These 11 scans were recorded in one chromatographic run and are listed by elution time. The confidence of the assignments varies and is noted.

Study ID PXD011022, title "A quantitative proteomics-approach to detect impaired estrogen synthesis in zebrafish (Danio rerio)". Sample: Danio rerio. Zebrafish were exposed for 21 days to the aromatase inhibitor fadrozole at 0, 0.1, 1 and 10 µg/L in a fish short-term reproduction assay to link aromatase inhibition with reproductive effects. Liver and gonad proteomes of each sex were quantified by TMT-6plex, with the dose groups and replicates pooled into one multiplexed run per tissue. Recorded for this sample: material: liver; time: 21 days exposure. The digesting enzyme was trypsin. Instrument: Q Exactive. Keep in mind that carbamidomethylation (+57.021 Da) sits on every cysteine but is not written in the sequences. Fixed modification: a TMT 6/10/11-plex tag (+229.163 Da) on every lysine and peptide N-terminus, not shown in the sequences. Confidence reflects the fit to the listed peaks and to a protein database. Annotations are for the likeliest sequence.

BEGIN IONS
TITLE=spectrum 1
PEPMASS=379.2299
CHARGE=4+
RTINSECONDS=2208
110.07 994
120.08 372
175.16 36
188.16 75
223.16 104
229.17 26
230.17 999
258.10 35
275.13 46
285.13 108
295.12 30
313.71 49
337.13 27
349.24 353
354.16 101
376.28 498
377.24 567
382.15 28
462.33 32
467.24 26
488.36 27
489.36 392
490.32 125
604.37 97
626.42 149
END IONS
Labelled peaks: [(376.28, "y1 +K"), (489.36, "y2 +I"), (626.42, "y3 +H"), (313.71, "y3²⁺"), (377.24, "b1 +F"), (490.32, "b2 +L"), (604.37, "b3 +N"), (349.24, "a1"), (462.33, "a2"), (275.13, "internal HH"), (285.13, "internal FH"), (110.07, "Imm-H"), (120.08, "Imm-F"), (230.17, "tag ion")]
Putative peptide: FLNFHHIK
Posterior probability: 0.99
Calculated mass: 1512.8971 Da
Mass error: -4.4 ppm
Intensity explained: 90%
Bonds covered: 6 of 7

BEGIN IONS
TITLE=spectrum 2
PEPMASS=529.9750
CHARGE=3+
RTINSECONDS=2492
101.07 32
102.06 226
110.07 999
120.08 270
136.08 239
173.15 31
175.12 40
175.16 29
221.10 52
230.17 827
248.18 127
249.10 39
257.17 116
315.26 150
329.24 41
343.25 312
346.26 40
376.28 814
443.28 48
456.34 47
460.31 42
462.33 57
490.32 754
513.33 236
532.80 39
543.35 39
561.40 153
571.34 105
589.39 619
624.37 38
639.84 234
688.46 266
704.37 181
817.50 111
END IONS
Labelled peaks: [(376.28, "y1 +K"), (513.33, "y2 +H"), (257.17, "y2²⁺"), (343.25, "b1 +L"), (490.32, "b2 +F"), (589.39, "b3 +V"), (688.46, "b4 +V"), (817.50, "b5 +E"), (624.37, "y3-H2O"), (315.26, "a1"), (462.33, "a2"), (561.40, "a3"), (102.06, "Imm-E"), (110.07, "Imm-H"), (120.08, "Imm-F"), (230.17, "tag ion")]
Putative peptide: LFVVEEEHK
Posterior probability: 0.99
Calculated mass: 1586.9074 Da
Mass error: -2.7 ppm
Intensity explained: 81%
Bonds covered: 7 of 8
Protein match: Formimidoyltransferase-cyclodeaminase (ftcd, A0A8M1PIL2)

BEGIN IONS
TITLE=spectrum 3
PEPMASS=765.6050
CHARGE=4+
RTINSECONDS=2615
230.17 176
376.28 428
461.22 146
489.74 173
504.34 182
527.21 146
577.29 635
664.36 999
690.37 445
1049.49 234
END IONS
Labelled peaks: [(376.28, "y1 +K"), (504.34, "y2 +Q"), (664.36, "y3 +C"), (577.29, "b3 +DTM"), (690.37, "b4 +I"), (1049.49, "b8"), (230.17, "tag ion")]
Putative peptide: DTMICAGAAGASSCMGDSGGPLVCQK
Posterior probability: 0.60

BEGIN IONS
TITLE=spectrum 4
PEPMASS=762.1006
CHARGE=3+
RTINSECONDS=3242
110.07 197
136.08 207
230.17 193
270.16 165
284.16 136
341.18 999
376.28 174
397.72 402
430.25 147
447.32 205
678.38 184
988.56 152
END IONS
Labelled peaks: [(376.28, "y1 +K"), (447.32, "y2 +A"), (678.38, "y4 +CA"), (430.25, "b2 +EA"), (284.16, "b3²⁺ +H"), (341.18, "b4²⁺ +N"), (397.72, "b5²⁺ +I"), (110.07, "Imm-H"), (136.08, "Imm-Y"), (230.17, "tag ion")]
Putative peptide: EAHNIIIVPGYGLCAAK
Posterior probability: 0.90
Calculated mass: 2283.2815 Da
Mass error: -0.7 ppm
Intensity explained: 90%
Bonds covered: 7 of 16
Protein match: NAD(P) transhydrogenase, mitochondrial isoform X1 (nnt, A0AC58I8H8)

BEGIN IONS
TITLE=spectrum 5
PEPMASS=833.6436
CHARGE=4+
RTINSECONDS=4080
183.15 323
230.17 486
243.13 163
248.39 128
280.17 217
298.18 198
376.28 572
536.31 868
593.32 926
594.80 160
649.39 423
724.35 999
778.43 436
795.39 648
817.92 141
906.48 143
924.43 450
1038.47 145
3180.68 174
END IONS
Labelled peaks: [(376.28, "y1 +K"), (536.31, "y2 +C"), (649.39, "y3 +L"), (778.43, "y4 +E"), (906.48, "y5 +Q"), (593.32, "b3 +EAY"), (724.35, "b4 +M"), (795.39, "b5 +A"), (924.43, "b6 +E"), (1038.47, "b7 +N"), (243.13, "internal EL"), (280.17, "internal PLS-H2O"), (298.18, "internal PLS"), (230.17, "tag ion")]
Putative peptide: EAYMAENCAPLSMPSSTQDLQELCK
Posterior probability: 0.90
Calculated mass: 3330.5646 Da
Mass error: -5.8 ppm
Intensity explained: 88%
Bonds covered: 10 of 24
Protein match: Troponin I type 2a (Skeletal, fast), tandem duplicate 3 isoform X1 (tnni2a.3, A0AC58IUX8)

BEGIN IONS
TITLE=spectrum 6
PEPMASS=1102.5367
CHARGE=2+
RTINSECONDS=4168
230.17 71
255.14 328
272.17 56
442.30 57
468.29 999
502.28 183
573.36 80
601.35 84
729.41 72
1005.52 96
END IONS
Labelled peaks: [(272.17, "y2 +PR"), (468.29, "y4 +PV"), (502.28, "b3 +SGQ"), (601.35, "b4 +V"), (729.41, "b5 +Q"), (1005.52, "b7 +FE"), (255.14, "y2-NH3"), (573.36, "a4"), (230.17, "tag ion")]
Putative peptide: SGQVQFELWDSDDPVPR
Posterior probability: 0.90
Calculated mass: 2203.0749 Da
Mass error: -7.3 ppm
Intensity explained: 97%
Bonds covered: 6 of 16
Protein match: Glyoxylate reductase/hydroxypyruvate reductase (grhprb, F1QYH7)

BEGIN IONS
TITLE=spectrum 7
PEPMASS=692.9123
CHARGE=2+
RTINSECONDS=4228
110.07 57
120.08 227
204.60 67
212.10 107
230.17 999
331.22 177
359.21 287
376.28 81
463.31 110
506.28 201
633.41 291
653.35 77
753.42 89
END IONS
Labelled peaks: [(376.28, "y1 +K"), (463.31, "y2 +S"), (633.41, "y4 +GL"), (359.21, "b1 +E"), (506.28, "b2 +F"), (653.35, "b3 +F"), (331.22, "a1"), (120.08, "Imm-F"), (230.17, "tag ion")]
Putative peptide: EFFVGLSK
Posterior probability: 0.98
Calculated mass: 1383.8168 Da
Mass error: -4.9 ppm
Intensity explained: 88%
Bonds covered: 6 of 7

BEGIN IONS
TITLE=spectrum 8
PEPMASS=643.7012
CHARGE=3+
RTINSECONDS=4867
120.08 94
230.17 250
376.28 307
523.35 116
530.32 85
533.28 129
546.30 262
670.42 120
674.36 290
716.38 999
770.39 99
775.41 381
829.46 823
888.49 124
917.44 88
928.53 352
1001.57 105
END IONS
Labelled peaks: [(546.30, "y6"), (674.36, "y8 +GA"), (775.41, "y9 +T"), (888.49, "y10 +L"), (1001.57, "y11 +L"), (530.32, "b3 +NVS"), (716.38, "b5 +GE"), (829.46, "b6 +L"), (928.53, "b7 +V"), (230.17, "tag ion")]
Putative peptide: NVSGELVLLTGAGSGIGR
Posterior probability: 0.90
Calculated mass: 1928.0894 Da
Mass error: -3.9 ppm
Intensity explained: 79%
Bonds covered: 8 of 17
Protein match: Epidermal retinol dehydrogenase 2 (sdr16c5b, Q7SZ49)

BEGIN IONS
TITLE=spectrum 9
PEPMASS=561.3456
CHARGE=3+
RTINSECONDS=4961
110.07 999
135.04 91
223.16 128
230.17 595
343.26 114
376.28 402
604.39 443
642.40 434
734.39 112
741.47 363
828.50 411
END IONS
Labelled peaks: [(376.28, "y1 +K"), (604.39, "y3 +ID"), (343.26, "b1 +I"), (642.40, "b4 +LGE"), (741.47, "b5 +V"), (828.50, "b6 +S"), (110.07, "Imm-H"), (230.17, "tag ion")]
Putative peptide: ILGEVSHIIDK
Posterior probability: 0.99
Calculated mass: 1681.0180 Da
Mass error: -1.8 ppm
Intensity explained: 92%
Bonds covered: 6 of 10
Protein match: Cytochrome P450 2X9 (cyp2x9, Q05AL5)

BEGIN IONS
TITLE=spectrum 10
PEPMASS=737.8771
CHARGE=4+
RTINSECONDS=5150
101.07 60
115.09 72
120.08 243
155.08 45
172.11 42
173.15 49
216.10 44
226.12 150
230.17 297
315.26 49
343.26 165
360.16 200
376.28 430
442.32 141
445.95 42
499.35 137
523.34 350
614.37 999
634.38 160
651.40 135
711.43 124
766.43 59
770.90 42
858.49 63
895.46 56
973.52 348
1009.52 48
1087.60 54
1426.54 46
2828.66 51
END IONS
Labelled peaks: [(376.28, "y1 +K"), (523.34, "y2 +F"), (651.40, "y3 +Q"), (766.43, "y4 +D"), (895.46, "y5 +E"), (1009.52, "y6 +N"), (343.26, "b1 +I"), (442.32, "b2 +V"), (499.35, "b3 +G"), (614.37, "b4 +D"), (711.43, "b5 +P"), (858.49, "b6 +F"), (973.52, "b7 +D"), (634.38, "y3-NH3"), (315.26, "a1"), (155.08, "internal GP"), (216.10, "internal NT"), (226.12, "internal PQ"), (360.16, "internal DPF"), (101.07, "Imm-Q"), (120.08, "Imm-F"), (230.17, "tag ion")]
Putative peptide: IVGDPFDLNTEQGPQVNEDQFK
Posterior probability: 0.99
Calculated mass: 2947.4969 Da
Mass error: -6.0 ppm
Intensity explained: 92%
Bonds covered: 13 of 21
Protein match: aldehyde dehydrogenase (NAD(+)) (aldh2.2, Q6TH48)

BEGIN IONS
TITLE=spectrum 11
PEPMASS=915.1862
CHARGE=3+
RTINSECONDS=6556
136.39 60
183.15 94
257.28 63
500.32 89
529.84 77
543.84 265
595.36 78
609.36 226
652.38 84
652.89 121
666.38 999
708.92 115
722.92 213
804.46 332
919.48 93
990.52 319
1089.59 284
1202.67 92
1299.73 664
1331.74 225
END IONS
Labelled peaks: [(804.46, "y7"), (919.48, "y8 +D"), (990.52, "y9 +A"), (1089.59, "y10 +V"), (1202.67, "y11 +L"), (1299.73, "y12 +P"), (500.32, "b6²⁺"), (543.84, "b7²⁺ +S"), (609.36, "b8²⁺ +M"), (1331.74, "b9 +N"), (666.38, "b9²⁺"), (722.92, "b10²⁺ +I")]
Putative peptide: KQGGLGSMNIPLVADLTQSISR
Posterior probability: 0.90
Calculated mass: 2742.5468 Da
Mass error: -3.6 ppm
Intensity explained: 85%
Bonds covered: 10 of 21
Protein match: Peroxiredoxin-1 (prdx2, Q6DGJ6)